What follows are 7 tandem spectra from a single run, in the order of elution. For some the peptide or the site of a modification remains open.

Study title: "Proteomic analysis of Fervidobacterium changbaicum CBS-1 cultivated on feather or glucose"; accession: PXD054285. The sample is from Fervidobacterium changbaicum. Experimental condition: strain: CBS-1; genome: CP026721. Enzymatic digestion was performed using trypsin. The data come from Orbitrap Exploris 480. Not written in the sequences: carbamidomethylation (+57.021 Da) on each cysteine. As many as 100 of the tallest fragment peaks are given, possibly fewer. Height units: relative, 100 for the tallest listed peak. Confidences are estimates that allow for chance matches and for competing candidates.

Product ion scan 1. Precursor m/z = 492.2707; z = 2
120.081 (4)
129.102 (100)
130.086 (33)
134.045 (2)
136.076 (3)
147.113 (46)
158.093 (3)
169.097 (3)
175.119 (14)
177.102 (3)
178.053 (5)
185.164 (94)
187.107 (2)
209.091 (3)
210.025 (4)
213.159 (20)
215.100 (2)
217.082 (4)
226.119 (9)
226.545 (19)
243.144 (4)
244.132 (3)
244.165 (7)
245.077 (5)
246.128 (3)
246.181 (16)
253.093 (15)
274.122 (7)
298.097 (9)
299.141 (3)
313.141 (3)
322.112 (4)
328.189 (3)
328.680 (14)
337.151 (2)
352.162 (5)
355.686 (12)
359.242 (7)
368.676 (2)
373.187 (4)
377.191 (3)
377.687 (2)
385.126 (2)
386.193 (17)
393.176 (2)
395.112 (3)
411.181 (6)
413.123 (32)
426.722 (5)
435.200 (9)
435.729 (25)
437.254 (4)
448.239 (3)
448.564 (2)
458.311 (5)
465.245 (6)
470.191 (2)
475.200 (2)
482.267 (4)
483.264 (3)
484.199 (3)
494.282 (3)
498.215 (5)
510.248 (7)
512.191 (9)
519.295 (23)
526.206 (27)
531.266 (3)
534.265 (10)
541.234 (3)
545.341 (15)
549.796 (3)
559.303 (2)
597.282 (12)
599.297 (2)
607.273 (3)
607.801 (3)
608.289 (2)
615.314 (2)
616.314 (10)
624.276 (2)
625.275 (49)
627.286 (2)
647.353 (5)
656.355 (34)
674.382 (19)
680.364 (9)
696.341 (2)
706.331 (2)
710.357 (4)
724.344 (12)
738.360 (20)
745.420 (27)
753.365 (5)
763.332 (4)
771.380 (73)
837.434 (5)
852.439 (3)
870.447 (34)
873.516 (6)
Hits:
1. IVDHCIVK (99%)
Source protein: Amidohydrolase (CBS1_09760, A0ABX5QU55); Residues: 135-142; Neutral mass: 982.527 Da; Termini: one end was not made by the enzyme; Order not shown by the fragments: none
Fragment ions: 147.113 is y1; 246.181 is y2; 519.295 is y4; 656.355 is y5; 328.680 is y5++; 771.380 is y6; 386.193 is y6++; 870.447 is y7; 435.729 is y7++; 213.159 is b2; 328.189 is b3; 465.245 is b4; 625.275 is b5; 313.141 is b5++; 738.360 is b6; 837.434 is b7; 129.102 is y1-H2O; 130.086 is y1-NH3; 753.365 is y6-H2O; 377.191 is y6-H2O++; 852.439 is y7-H2O; 426.722 is y7-H2O++; 185.164 is a2; 437.254 is a4; 597.282 is a5; 483.264 is precursor-H2O++; 187.107 is internal-VD-CO; 215.100 is internal-VD; 246.128 is internal-CI-CO; 253.093 is internal-DH; 274.122 is internal-CI; 298.097 is internal-HC; 352.162 is internal-VDH; 373.187 is internal-CIV; 411.181 is internal-HCI; 413.123 is internal-DHC; 510.248 is internal-HCIV; 512.191 is internal-VDHC; 526.206 is internal-DHCI

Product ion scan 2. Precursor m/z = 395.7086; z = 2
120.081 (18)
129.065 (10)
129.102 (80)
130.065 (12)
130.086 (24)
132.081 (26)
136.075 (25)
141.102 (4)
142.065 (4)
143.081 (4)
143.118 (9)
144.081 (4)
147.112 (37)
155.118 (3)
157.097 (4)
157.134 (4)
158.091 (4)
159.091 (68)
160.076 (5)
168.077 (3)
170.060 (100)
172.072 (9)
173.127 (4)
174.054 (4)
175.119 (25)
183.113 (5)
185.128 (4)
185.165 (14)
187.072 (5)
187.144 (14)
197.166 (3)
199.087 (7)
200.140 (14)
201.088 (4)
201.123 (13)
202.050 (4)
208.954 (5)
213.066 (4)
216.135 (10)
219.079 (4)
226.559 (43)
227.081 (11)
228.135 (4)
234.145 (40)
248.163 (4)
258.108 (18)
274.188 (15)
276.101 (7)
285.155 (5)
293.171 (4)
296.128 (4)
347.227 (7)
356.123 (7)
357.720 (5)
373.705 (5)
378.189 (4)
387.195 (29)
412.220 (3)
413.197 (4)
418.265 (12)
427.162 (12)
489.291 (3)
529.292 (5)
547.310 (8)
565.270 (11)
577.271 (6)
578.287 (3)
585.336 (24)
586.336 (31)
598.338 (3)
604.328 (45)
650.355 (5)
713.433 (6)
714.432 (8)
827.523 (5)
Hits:
1. WGEALSK (99%)
Source protein: Protein translocase subunit SecY (secY, A0ABX5QRV1); Residues: 44-50; Neutral mass: 789.403 Da; Termini: one end was not made by the enzyme; Order not shown by the fragments: none
Fragment ions: 147.112 is y1; 234.145 is y2; 347.227 is y3; 418.265 is y4; 547.310 is y5; 604.328 is y6; 129.102 is y1-H2O; 130.086 is y1-NH3; 216.135 is y2-H2O; 201.123 is y4-NH3++; 529.292 is y5-H2O; 387.195 is precursor-NH3++; 258.108 is internal-GEA; 159.091 is imm. W

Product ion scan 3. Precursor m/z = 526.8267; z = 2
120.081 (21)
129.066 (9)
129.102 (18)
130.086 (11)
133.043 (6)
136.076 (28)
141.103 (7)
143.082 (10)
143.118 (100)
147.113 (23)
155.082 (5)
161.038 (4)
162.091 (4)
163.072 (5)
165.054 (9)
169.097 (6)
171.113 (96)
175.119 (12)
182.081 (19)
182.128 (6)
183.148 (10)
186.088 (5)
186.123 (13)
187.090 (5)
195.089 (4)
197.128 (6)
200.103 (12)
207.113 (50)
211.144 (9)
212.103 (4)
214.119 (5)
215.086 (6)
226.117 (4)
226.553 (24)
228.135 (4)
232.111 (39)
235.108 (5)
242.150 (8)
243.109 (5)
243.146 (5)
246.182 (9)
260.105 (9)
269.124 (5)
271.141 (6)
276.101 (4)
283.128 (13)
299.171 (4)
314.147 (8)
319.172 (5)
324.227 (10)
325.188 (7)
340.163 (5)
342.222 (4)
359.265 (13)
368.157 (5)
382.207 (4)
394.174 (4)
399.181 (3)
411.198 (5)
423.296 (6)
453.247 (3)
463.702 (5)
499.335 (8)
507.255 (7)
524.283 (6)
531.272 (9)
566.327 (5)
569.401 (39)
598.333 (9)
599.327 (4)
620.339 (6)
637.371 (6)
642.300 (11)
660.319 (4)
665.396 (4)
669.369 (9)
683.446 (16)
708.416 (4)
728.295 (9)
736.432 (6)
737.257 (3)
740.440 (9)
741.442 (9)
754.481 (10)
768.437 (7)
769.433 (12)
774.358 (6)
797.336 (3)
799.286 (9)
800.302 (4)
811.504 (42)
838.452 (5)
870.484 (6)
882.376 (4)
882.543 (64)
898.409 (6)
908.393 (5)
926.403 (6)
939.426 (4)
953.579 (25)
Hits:
1. VAAGANPILVK (99%)
Source protein: Chaperonin GroEL (groL, A0ABX5QTC8); Residues: 106-116; Neutral mass: 1051.639 Da; Termini: one end was not made by the enzyme; Order not shown by the fragments: P7-I8
Fragment ions: 147.113 is y1; 246.182 is y2; 359.265 is y3; 569.401 is y5; 683.446 is y6; 342.222 is y6++; 754.481 is y7; 811.504 is y8; 882.543 is y9; 953.579 is y10; 171.113 is b2; 242.150 is b3; 299.171 is b4; 129.102 is y1-H2O; 130.086 is y1-NH3; 143.118 is a2; 129.066 is internal-AG; 143.082 is internal-AA; 183.148 is internal-PI-CO; 186.088 is internal-AN; 200.103 is internal-AAG; 211.144 is internal-PI; 212.103 is internal-NP; 243.109 is internal-GAN; 271.141 is internal-AAGA; 314.147 is internal-AGAN; 324.227 is internal-PIL; 325.188 is internal-NPI; 340.163 is internal-GANP; 423.296 is internal-PILV

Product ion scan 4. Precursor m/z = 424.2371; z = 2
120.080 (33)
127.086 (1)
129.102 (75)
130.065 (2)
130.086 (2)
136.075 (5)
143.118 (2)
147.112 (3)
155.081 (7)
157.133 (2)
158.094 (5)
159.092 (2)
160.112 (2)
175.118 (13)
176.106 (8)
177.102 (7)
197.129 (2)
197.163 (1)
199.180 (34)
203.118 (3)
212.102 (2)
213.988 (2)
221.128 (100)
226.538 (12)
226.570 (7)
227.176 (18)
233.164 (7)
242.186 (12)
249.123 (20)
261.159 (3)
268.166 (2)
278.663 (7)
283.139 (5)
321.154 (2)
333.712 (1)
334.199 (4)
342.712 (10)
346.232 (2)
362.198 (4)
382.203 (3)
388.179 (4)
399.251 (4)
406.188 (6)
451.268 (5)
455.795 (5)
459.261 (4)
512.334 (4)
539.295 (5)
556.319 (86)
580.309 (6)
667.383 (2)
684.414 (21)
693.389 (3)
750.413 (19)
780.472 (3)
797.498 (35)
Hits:
1. PGIELYR (70%)
2. none of these (30%)
Neutral mass: 846.460 Da
Fragment ions: 175.118 is y1; 451.268 is y3; 580.309 is y4; 693.389 is y5; 750.413 is y6; 155.081 is b2; 268.166 is b3; 158.094 is y1-NH3; 321.154 is y2-NH3; 127.086 is a2; 136.075 is imm. Y

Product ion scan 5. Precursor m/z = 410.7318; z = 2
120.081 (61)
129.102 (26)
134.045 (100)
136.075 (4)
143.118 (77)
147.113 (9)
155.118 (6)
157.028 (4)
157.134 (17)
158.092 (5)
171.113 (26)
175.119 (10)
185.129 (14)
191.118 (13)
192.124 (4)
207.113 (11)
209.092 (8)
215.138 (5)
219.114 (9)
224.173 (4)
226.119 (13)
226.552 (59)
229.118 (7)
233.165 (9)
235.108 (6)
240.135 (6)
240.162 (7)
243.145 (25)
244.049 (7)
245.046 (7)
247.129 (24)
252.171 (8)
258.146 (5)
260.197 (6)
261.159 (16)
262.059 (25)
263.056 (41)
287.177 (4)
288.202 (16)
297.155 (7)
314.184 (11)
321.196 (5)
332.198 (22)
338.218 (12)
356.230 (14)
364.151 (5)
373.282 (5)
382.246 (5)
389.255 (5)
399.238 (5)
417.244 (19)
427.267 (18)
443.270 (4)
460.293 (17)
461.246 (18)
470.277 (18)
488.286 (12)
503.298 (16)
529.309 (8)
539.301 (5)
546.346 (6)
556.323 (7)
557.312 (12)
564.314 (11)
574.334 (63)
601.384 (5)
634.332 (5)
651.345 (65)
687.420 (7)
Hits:
1. NKLFALD (95%)
Source protein: Maltose ABC transporter substrate-binding protein (CBS1_02385, A0ABX5QQG3); Residues: 293-299; Neutral mass: 819.449 Da; Termini: one end was not made by the enzyme; Order not shown by the fragments: N1-K2
Fragment ions: 134.045 is y1; 247.129 is y2; 243.145 is b2; 356.230 is b3; 503.298 is b4; 574.334 is b5; 687.420 is b6; 229.118 is y2-H2O; 226.119 is b2-NH3; 338.218 is b3-H2O; 556.323 is b5-H2O; 557.312 is b5-NH3; 332.198 is internal-LFA; 389.255 is internal-KLF; 460.293 is internal-KLFA; 120.081 is imm. F

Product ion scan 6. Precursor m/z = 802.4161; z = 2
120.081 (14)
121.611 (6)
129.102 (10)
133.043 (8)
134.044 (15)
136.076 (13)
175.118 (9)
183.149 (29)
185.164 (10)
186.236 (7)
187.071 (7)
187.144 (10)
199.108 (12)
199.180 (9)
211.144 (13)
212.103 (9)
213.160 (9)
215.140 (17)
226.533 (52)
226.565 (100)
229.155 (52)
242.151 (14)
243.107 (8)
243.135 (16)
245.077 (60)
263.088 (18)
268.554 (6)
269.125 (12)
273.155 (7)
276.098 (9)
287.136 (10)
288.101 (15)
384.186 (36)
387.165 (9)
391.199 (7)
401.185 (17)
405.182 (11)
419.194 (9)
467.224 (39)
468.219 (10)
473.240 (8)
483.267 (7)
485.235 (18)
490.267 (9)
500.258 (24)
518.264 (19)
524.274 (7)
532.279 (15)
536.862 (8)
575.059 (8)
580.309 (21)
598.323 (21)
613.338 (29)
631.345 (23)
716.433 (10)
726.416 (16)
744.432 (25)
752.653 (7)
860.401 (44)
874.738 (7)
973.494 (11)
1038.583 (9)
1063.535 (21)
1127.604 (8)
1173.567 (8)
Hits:
1. LVGM[+15.9949]TIIPTGQTIED (99%)
Source protein: Probable 2,3-bisphosphoglycerate-independent phosphoglycerate mutase (apgM, A0ABX5QQ66); Residues: 262-276; Neutral mass: 1602.818 Da; Termini: one end was not made by the enzyme; Order not shown by the fragments: L1-V2, G3-T5, P8-Q11, T12-I13
Fragment ions: 134.044 is y1; 263.088 is y2; 860.401 is y8; 973.494 is y9; 213.160 is b2; 518.264 is b5; 631.345 is b6; 744.432 is b7; 1127.604 is b11; 245.077 is y2-H2O; 500.258 is b5-H2O; 613.338 is b6-H2O; 726.416 is b7-H2O; 185.164 is a2; 490.267 is a5; 716.433 is a7; 269.125 is internal-TGQ-H2O; 287.136 is internal-TGQ; 384.186 is internal-PTGQ; 405.182 is internal-VGM[+15.9949]T; 419.194 is internal-GM[+15.9949]TI; 485.235 is internal-PTGQT; 598.323 is internal-PTGQTI

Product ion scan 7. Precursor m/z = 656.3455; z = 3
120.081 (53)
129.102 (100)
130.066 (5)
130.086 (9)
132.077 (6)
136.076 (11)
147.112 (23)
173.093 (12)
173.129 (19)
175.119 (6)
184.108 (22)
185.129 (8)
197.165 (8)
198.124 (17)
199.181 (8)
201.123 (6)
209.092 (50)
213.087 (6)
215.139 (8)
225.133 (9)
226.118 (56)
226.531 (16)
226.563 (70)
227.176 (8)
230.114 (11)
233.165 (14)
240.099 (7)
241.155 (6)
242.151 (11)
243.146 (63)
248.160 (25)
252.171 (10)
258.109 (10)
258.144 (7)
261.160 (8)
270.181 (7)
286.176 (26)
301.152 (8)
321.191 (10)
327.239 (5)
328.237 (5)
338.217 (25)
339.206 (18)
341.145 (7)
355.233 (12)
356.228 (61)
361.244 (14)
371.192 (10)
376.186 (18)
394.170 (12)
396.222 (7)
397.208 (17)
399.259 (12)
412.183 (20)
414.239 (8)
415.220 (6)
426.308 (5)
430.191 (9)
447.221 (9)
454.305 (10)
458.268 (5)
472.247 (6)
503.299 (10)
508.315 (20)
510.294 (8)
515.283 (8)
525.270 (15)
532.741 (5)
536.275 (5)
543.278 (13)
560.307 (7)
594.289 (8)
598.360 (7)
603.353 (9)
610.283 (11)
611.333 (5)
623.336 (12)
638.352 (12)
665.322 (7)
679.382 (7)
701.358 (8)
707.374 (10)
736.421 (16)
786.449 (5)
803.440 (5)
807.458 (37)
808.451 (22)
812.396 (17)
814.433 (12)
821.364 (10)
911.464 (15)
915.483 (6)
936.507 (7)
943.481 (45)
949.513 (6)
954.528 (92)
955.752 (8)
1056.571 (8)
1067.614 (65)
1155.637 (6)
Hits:
1. GSIRGETLEIVFENFQK (95%)
Source protein: Amidohydrolase (CBS1_01165, A0ABX5QUK1); Residues: 241-257; Neutral mass: 1966.015 Da; Termini: one end was not made by the enzyme; Order not shown by the fragments: G1-I3, G5-T7, N14-Q16
Fragment ions: 147.112 is y1; 536.275 is y4; 665.322 is y5; 812.396 is y6; 911.464 is y7; 258.144 is b3; 414.239 is b4; 701.358 is b7; 814.433 is b8; 943.481 is b9; 472.247 is b9++; 1056.571 is b10; 1155.637 is b11; 129.102 is y1-H2O; 130.086 is y1-NH3; 447.221 is y7-H2O++; 707.374 is b13-H2O++; 786.449 is a8; 915.483 is a9; 120.081 is imm. F